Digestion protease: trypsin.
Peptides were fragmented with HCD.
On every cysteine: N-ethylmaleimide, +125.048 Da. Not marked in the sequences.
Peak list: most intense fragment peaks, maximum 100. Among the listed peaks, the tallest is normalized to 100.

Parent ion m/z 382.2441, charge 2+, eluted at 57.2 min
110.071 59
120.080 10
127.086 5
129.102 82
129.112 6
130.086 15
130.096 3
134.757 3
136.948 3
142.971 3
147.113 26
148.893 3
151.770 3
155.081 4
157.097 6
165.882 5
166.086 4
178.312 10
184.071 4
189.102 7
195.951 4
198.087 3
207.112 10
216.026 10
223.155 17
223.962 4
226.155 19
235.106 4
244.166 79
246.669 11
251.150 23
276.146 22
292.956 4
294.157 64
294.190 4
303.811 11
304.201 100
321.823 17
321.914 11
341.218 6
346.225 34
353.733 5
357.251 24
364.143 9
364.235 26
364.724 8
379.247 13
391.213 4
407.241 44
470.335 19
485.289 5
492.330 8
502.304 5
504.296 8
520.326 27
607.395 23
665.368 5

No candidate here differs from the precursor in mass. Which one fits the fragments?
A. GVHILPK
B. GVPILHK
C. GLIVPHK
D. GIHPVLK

A
How many b and y ions does each candidate match? 11 for A, 5 for B, 2 for C and 3 for D.

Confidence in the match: 99%
Peak assignments: 304.201 is y5++; 129.102 is a2; 244.166 is y2; 294.157 is b3; 110.071 is H immonium; 407.241 is b4; 520.326 is b5; 364.235 is HIL internal; 147.113 is y1; 357.251 is y3; 251.150 is HI internal; 607.395 is y5; 276.146 is b3-H2O; 226.155 is y2-H2O; 470.335 is y4; 223.155 is HI-CO internal; 130.086 is y1-NH3; 379.247 is a4; 492.330 is a5; 157.097 is b2; 353.733 is y6++